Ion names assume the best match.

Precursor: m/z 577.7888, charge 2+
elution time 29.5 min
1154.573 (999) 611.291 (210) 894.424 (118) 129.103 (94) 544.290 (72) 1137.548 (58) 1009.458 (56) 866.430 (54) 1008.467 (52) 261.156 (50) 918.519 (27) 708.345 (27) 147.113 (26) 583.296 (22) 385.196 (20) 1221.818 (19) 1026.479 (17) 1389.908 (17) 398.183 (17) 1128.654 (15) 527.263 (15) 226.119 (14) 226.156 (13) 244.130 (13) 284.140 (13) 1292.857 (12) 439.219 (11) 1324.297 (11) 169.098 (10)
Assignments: 147.113 (y1 +K) | 261.156 (y2 +N) | 544.290 (y4 +PW) | 385.196 (b3 +RNN) | 611.291 (b5 +PE) | 708.345 (b6 +P) | 894.424 (b7 +W) | 1008.467 (b8 +N) | 129.103 (y1-H2O) | 244.130 (y2-NH3) | 527.263 (y4-NH3) | 583.296 (a5) | 866.430 (a7) | 1154.573 (p) | 398.183 (internal PWN)
Likeliest peptide: RNNPEPWNK 0.99
Modifications: none
Formula: C50H75N17O15
Matched intensity: 86%
Backbone bonds with an ion: 5 of 8
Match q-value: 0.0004
Species: Homo sapiens
Neutral mass: 1153.563 Da
Order not shown by the fragments: R1-N3, P4-E5

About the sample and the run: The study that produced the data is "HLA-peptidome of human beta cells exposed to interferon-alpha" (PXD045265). Sample organism: Homo sapiens. The sample: strain: ECN90 beta-cell line; material: pancreatic beta cells; treatment: interferon-alpha; fraction: even HPLC fractions pool. Take into account that no protease digestion was applied to these peptides. Which instrument? Q Exactive HF.